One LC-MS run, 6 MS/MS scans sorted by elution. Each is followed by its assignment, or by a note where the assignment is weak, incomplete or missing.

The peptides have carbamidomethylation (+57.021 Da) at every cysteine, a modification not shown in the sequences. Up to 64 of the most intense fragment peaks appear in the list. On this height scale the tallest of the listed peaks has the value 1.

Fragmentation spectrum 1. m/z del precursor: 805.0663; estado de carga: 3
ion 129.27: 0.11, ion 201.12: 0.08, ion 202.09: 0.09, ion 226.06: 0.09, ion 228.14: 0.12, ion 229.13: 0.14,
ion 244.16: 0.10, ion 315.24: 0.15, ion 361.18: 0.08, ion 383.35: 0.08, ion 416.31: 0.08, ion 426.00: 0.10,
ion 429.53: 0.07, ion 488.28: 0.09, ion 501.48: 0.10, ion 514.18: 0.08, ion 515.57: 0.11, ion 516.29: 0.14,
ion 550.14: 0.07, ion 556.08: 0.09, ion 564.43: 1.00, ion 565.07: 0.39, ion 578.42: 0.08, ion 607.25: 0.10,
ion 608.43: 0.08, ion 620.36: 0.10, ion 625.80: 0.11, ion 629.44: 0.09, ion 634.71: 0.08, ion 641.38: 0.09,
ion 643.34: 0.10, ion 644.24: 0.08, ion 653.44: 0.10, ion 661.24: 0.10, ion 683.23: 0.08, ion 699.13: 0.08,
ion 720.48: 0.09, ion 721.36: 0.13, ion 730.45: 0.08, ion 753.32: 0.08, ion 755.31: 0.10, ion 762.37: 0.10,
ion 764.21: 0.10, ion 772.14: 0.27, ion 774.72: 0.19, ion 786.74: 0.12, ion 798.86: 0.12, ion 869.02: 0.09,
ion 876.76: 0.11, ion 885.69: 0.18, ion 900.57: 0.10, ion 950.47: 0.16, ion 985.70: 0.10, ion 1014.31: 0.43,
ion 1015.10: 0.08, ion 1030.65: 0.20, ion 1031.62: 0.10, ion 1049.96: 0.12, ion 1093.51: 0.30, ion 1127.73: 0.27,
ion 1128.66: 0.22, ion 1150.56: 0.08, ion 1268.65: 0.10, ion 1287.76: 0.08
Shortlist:
1. LNSAGAEQVTGKEPPGGVTSSN(deam)SPK (80%)
2. LNSAGAEQ(deam)VTGKEPPGGVTSSNSPK (5%)
3. something unlisted (15%)
Peak annotations under the best match: 244.16 [y2], 620.36 [y6], 721.36 [y7], 361.18 [y7^2], 564.43 [y12^2], 629.44 [y13^2], 950.47 [y19^2], 1014.31 [y21^2], 1049.96 [y22^2], 1093.51 [y23^2], 1150.56 [y24^2], 228.14 [b2], 315.24 [b3], 514.18 [b6], 753.32 [b8-H2O], 516.29 [y5-NH3 or y11^2], 643.34 [b7 or b13^2]

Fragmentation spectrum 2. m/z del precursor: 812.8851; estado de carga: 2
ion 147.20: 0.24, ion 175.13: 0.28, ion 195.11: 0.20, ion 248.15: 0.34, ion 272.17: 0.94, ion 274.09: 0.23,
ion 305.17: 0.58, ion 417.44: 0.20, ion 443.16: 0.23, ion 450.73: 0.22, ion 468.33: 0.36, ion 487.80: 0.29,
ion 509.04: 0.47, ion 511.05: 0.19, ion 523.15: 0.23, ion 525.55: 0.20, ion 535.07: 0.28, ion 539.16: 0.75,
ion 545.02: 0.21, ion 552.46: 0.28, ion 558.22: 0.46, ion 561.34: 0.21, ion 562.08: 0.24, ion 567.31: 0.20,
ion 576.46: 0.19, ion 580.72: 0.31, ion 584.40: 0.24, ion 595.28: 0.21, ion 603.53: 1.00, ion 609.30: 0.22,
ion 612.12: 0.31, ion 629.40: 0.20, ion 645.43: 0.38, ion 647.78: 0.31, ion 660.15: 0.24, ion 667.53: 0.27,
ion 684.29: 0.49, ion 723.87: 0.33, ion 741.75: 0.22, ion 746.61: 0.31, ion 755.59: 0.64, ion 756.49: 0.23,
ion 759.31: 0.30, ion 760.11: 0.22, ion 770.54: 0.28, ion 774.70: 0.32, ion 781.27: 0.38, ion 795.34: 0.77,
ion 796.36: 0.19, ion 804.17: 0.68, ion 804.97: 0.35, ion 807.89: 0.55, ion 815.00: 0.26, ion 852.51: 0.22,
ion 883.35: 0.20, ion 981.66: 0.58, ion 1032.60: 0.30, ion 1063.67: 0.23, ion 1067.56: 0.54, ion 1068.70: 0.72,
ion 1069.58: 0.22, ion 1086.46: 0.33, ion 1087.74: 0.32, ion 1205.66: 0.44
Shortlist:
1. N(deam)GTFHSEQAIAYGTK (75%)
2. NGTFHSEQ(deam)AIAYGTK (5%)
3. something unlisted (20%)
Peak annotations under the best match: 147.20 [y1], 248.15 [y2], 305.17 [y3], 468.33 [y4], 539.16 [y5], 1067.56 [y10], 755.59 [y14^2], 274.09 [b3], 558.22 [b5], 645.43 [b6], 1086.46 [b10], 417.44 [y8-H2O^2], 667.53 [y12-H2O^2], 804.17 [p-H2O^2]

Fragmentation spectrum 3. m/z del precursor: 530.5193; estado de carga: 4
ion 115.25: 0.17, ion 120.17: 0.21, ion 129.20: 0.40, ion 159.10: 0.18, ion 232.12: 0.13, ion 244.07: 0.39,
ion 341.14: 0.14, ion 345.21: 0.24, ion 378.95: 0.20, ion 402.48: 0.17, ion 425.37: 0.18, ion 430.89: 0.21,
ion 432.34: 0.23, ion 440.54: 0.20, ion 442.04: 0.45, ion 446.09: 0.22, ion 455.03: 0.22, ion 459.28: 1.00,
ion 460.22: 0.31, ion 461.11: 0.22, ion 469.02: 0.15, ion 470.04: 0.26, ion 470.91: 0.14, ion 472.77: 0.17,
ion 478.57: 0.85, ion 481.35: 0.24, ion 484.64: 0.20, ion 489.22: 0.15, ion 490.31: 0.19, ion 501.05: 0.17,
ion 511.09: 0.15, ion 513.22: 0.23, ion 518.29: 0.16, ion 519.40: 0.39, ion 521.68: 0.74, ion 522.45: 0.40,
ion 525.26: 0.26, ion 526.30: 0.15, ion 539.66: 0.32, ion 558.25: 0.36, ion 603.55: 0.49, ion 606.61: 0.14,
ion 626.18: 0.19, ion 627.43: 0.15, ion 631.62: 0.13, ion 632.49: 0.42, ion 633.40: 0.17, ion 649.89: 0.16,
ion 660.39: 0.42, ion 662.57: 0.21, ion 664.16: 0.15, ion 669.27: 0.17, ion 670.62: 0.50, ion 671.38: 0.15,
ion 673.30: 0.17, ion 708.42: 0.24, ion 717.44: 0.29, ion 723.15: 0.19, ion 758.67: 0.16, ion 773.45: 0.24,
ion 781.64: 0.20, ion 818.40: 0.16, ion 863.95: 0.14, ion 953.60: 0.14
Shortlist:
1. (carb)-RGFNNIHAHDLNEVNLGR (85%)
2. something unlisted (15%)
Mods: carbamylation on the N-terminus | Elemental formula: C89H139N33O28 | Monoisotopic mass: 2118.0467 Da | Explained intensity: 39% | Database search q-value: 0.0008 | Species: Methylorubrum extorquens
Peak annotations: 232.12 [y2], 345.21 [y3], 459.28 [y4], 558.25 [y5], 129.20 [b2^2], 518.29 [b4], 632.49 [b5], 442.04 [b7^2], 953.60 [b8], 603.55 [b10^2], 478.57 [b12^3], 781.64 [b13^2], 521.68 [b13^3], 669.27 [y6-H2O], 120.17 [immonium F], 460.22 [y4 iso1], 633.40 [b5 iso1]

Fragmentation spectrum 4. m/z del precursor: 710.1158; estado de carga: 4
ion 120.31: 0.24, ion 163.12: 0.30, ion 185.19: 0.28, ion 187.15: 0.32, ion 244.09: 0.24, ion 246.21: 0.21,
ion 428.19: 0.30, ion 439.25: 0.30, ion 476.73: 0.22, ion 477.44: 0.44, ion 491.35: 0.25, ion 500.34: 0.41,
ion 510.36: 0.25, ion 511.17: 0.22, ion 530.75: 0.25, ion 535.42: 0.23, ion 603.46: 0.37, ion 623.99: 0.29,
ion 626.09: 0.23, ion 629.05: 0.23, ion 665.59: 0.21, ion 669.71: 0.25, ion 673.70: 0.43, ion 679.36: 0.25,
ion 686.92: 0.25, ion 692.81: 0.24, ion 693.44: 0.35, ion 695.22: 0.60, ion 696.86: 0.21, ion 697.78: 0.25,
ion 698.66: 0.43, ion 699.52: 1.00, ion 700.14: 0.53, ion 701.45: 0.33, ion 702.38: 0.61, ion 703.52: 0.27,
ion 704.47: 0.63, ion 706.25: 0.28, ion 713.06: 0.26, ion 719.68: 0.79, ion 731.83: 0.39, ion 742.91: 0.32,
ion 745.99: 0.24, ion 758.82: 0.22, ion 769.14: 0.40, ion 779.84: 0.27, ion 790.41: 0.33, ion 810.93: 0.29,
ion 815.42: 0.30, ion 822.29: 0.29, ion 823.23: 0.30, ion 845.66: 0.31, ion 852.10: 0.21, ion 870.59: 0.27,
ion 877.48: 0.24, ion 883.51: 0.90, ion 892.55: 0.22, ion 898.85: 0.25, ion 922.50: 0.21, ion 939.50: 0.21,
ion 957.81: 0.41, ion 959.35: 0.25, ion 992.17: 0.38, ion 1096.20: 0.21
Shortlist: unidentified

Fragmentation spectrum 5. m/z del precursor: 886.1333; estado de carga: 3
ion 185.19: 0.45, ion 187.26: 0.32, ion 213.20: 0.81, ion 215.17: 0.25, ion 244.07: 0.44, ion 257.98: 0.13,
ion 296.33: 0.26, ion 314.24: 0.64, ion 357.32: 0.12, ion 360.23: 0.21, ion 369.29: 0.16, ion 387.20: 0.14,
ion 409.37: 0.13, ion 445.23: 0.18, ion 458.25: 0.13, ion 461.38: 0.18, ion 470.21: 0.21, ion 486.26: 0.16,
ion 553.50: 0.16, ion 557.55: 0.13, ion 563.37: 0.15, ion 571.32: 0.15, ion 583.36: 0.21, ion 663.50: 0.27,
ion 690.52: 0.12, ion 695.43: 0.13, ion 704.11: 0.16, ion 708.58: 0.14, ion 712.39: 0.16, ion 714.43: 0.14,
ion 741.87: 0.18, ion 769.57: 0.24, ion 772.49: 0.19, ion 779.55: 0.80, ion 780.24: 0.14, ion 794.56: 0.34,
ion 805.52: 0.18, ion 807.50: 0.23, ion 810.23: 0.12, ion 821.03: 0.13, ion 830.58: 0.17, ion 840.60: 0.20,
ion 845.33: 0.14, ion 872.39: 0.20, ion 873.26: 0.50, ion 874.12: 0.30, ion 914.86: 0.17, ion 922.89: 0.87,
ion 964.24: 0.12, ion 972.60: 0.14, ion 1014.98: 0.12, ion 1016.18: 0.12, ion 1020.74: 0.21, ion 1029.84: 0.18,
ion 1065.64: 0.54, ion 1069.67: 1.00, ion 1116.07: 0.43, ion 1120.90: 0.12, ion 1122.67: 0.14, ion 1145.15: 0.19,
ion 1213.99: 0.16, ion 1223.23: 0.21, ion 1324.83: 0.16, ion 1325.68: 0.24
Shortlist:
1. LVTLTADVVSAYVSN(deam)NHVQSAELPK (75%)
2. LVTLTADVVSAYVSNN(deam)HVQSAELPK (15%)
Species: Methylorubrum extorquens
Peak annotations under the best match: 244.07 [y2], 357.32 [y3], 486.26 [y4], 557.55 [y5], 772.49 [y7], 1122.67 [y10], 1324.83 [y12], 712.39 [y13^2], 873.26 [y16^2], 922.89 [y17^2], 1029.84 [y19^2], 213.20 [b2], 314.24 [b3], 714.43 [b7], 409.37 [b4-H2O], 185.19 [a2]

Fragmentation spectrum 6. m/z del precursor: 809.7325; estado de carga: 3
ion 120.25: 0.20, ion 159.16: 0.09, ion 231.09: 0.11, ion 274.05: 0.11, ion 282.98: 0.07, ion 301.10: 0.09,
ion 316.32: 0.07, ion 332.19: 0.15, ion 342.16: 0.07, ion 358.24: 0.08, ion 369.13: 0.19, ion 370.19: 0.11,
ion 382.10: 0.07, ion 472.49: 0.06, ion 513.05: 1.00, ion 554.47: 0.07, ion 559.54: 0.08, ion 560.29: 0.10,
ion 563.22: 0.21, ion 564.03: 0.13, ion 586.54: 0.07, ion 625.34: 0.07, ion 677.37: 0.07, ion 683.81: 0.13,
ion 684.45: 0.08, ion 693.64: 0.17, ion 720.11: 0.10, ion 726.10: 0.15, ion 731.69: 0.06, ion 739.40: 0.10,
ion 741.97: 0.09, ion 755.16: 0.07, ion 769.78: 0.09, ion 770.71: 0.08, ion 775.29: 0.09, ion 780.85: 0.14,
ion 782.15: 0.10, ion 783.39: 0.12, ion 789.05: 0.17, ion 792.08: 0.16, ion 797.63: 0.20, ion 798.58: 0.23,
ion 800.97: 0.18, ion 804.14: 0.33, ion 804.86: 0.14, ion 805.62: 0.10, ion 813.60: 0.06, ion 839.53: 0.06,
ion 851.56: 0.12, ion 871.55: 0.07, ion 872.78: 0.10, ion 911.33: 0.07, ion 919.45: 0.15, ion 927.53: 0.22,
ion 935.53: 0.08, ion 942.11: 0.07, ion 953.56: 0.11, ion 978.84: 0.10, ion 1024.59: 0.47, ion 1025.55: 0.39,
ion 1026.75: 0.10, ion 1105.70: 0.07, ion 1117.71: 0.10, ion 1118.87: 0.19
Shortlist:
1. N(deam)GQGPVQGTITFTTPGGSTSSLYR (85%)
2. something unlisted (15%)
Mods: deamidation on N1 | Elemental formula: C104H163N29O38 | Monoisotopic mass: 2426.1714 Da | Explained intensity: 41% | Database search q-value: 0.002
Peak annotations: 625.34 [y5], 813.60 [y7], 927.53 [y9], 1024.59 [y10], 513.05 [y10^2], 301.10 [b3], 358.24 [b4], 554.47 [b6], 739.40 [b8], 953.56 [b10], 851.56 [b18^2], 935.53 [b10-H2O], 693.64 [b14-H2O^2], 741.97 [b15-H2O^2], 804.14 [p-H2O^3], 120.25 [immonium F], 1025.55 [y10 iso1]

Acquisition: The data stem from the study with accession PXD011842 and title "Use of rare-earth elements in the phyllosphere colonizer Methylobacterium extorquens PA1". Sample origin: Methylorubrum extorquens PA1. Conditions of this sample: strain: PA1; material: bacterial cells; setting: in planta (Arabidopsis thaliana phyllosphere). Proteins were digested with trypsin. The measurements used Orbitrap Fusion as the mass spectrometer and HCD for fragmentation. The fragment scans are low resolution (about ±0.5 m/z).